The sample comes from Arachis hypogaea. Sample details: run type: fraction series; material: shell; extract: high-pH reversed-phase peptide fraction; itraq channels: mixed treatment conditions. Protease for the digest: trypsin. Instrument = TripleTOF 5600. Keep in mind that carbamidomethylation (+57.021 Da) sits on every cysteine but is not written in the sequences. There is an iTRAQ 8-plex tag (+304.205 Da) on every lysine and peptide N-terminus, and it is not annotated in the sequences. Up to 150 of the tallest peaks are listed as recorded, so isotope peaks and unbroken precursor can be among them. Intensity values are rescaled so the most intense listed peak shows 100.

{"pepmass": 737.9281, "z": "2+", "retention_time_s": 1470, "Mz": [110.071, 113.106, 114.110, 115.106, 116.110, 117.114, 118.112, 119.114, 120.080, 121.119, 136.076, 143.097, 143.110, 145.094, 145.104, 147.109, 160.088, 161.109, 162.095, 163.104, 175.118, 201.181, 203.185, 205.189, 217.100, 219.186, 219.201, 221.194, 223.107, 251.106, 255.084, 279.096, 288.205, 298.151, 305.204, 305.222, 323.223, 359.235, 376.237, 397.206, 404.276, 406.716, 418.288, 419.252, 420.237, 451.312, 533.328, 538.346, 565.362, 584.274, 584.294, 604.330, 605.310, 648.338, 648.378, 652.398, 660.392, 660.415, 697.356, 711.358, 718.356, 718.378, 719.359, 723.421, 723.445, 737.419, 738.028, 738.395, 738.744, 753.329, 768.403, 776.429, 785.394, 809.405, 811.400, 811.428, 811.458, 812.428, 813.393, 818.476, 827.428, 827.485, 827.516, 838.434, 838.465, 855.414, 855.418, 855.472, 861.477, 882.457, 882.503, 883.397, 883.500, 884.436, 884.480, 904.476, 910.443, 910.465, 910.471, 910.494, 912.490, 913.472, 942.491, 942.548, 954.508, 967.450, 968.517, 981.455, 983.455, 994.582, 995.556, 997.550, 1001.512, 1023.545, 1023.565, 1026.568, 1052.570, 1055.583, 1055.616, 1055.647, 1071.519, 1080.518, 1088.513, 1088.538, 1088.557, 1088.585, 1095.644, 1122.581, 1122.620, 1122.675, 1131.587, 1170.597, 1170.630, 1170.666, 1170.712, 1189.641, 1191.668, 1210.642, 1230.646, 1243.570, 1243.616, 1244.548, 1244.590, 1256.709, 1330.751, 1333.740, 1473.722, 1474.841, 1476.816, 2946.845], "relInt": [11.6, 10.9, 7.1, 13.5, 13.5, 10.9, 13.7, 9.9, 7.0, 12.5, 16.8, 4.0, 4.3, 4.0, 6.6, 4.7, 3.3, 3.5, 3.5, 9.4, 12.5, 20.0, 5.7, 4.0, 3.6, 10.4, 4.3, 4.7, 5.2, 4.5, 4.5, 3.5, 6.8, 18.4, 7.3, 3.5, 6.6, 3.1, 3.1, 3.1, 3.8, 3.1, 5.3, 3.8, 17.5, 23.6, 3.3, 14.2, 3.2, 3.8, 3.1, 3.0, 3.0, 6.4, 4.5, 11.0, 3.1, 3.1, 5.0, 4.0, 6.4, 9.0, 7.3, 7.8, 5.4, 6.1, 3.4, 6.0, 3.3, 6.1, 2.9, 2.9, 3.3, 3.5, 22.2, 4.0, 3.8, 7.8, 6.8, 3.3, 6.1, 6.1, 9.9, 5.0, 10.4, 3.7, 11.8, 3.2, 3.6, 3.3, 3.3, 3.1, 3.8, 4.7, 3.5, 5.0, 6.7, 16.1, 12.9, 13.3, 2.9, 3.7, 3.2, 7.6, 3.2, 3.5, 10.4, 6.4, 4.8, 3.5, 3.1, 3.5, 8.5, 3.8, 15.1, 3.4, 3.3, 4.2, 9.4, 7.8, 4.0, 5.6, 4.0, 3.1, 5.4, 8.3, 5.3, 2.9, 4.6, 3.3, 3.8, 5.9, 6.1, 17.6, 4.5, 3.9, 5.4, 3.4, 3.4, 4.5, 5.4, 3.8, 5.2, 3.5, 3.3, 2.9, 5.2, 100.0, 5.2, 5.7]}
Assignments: 175.118 y1 +R, 288.205 y2 +L, 359.235 y3 +A, 827.516 y8, 942.548 y9 +D, 1055.616 y10 +I, 420.237 b1 +D, 533.328 b2 +I, 648.338 b3 +D, 904.476 b6 +AGQ, 1170.630 b9-NH3, 113.106 reporter, 114.110 reporter, 115.106 reporter, 116.110 reporter, 117.114 reporter, 118.112 reporter, 119.114 reporter, 121.119 reporter
Best candidate: DIDAGQLVALR
Certainty: 0.90
Alternative assignments: none
Modifications: only the fixed ones
Cleavages seen: 7 of 10
Source protein: Protein TIC110 (Ahy_B07g087254, A0A444YBN6)
Residues: 303-313
Species: Arachis hypogaea
Order not fixed by the main ion series: A4-Q6, L7-V8